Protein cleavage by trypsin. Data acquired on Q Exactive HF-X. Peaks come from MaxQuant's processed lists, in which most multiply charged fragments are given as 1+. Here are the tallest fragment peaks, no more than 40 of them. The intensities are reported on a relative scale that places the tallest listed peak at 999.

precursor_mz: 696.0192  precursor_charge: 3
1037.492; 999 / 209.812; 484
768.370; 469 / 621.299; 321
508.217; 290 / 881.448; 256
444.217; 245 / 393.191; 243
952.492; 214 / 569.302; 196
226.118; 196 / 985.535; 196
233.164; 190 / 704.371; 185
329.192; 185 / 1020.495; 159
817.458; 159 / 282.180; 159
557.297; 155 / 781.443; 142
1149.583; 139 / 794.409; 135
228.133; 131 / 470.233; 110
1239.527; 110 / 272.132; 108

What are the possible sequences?
#1 TPDRVPQAGDPALFLN(deam)M(ox)AR [99%]

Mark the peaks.
y(3) 393.191, y(4) 508.217, y(5) 621.299, y(6) 768.370, y(7) 881.448, y(8) 952.492, b(4) 470.233, b(5) 569.302, b(7) 794.409, b(10) 1037.492, y(3)-CH4SO 329.192, y(4)-CH4SO 444.217, y(5)-CH4SO 557.297, y(6)-CH4SO 704.371, y(7)-CH4SO 817.458, y(9)-CH4SO 985.535, internal-PQ 226.118, internal-DR 272.132, internal-PAL 282.180